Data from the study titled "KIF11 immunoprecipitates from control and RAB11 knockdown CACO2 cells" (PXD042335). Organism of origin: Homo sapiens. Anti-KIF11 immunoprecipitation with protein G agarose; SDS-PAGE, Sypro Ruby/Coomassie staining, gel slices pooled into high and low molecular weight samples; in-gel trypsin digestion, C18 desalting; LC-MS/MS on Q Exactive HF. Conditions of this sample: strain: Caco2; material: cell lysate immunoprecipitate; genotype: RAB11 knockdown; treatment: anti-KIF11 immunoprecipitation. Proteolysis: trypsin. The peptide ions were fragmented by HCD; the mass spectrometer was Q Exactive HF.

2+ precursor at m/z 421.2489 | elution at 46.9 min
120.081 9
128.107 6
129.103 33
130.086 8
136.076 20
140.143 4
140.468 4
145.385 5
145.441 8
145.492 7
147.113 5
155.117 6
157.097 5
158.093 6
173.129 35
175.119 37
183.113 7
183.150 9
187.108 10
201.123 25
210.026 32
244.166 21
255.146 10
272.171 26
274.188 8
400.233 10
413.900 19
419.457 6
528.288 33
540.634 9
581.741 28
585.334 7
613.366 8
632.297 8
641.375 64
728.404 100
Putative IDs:
- LSLQQPR, weak, 50%
- LSIQQPR, weak, 50%
These differ only by I and L, which have the same mass.
Measured neutral mass: 840.483 Da
Annotated peaks (top candidate):
ion	m/z
y(6)	728.404
y(5)	641.375
y(1)	175.119
a(2)	173.129
y(4)	528.288
y(2)	272.171
b(2)	201.123
y(2)-NH3	255.146
y(3)	400.233
b(2)-H2O	183.113
y(1)-NH3	158.093